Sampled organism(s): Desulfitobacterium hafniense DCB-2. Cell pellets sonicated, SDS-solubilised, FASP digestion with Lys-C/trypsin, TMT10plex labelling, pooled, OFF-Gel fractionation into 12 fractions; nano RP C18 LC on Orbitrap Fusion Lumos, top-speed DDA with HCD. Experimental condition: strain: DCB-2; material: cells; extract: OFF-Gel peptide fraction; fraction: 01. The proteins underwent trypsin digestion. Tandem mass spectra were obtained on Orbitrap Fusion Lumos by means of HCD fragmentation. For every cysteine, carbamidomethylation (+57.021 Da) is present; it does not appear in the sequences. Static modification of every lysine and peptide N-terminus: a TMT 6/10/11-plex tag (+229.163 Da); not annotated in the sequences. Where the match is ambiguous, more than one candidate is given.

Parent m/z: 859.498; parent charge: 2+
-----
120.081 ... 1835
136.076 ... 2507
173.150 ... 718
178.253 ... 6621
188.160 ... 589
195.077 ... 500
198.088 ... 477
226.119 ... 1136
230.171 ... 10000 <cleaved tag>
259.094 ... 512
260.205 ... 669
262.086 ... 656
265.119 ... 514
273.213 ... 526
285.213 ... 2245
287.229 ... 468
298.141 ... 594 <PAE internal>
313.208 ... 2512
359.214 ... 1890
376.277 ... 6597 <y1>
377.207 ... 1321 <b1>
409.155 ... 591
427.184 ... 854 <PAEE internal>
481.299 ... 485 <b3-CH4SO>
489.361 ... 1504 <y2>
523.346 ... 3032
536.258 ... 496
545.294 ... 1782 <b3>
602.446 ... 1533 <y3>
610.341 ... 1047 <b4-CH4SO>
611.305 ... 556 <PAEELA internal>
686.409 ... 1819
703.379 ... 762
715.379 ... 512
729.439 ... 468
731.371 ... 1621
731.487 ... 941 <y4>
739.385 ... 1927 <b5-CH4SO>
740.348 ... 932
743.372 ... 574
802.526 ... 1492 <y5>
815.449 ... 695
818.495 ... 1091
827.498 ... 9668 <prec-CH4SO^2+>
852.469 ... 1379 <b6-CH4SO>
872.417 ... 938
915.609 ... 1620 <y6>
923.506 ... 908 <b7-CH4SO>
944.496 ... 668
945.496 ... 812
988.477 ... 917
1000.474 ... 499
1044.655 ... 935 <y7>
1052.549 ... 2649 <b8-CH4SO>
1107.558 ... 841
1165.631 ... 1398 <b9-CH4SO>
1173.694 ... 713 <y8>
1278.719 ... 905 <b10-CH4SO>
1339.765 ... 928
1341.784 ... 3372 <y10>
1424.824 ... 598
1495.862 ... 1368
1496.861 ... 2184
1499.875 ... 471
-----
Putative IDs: {"M[Oxidation]PAEELAELLK": "99%"}
Mods: oxidation on M1; Chemical formula: C71[13C]8H134N14[15N]2O23S; Calculated mass: 1716.9738 Da; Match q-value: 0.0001; From protein: UvrABC system protein B (uvrB, B8FYX8); Residues: 610-620; Protein's organism: Desulfitobacterium hafniense; Precursor neutral mass: 1716.981 Da; Stretches of unproven order: P2-A3